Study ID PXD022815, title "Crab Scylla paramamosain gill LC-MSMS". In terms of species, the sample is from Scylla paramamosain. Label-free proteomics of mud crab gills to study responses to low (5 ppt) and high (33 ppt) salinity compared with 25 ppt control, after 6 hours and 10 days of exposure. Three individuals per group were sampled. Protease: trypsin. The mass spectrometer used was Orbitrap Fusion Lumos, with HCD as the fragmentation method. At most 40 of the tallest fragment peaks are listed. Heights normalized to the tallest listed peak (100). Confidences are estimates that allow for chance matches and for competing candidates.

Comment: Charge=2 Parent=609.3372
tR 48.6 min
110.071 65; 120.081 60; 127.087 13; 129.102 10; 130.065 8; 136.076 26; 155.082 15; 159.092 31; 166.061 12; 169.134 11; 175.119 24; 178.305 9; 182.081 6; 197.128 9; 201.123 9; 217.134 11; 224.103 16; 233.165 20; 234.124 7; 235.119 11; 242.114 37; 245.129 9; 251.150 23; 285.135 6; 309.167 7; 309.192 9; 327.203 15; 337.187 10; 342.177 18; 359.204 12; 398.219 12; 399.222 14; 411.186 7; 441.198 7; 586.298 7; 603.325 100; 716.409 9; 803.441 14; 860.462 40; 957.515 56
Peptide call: IFPGSLPFPSR (prob. 0.99)
Elemental formula: C59H88N14O14
Theoretical neutral mass: 1216.6604 Da
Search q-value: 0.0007
Protein match: Uncharacterized protein (O3P69_018559, A0AAW0T3J8)
Position in protein: 377-387
Order taken from the database: I1-F2, P7-F8, P9-S10
Assigned peaks: y5 = 603.325, immonium F = 120.081, y9 = 957.515, y8 = 860.462, internal PGS = 242.114, y1 = 175.119, a2 = 233.165, y3-NH3 = 342.177, internal PGS-H2O = 224.103, internal PG = 155.082, y7 = 803.441, internal PG-CO = 127.087, y3 = 359.204, internal FP-CO = 217.134, internal FP = 245.129, internal SL = 201.123, y6 = 716.409, y5-NH3 = 586.298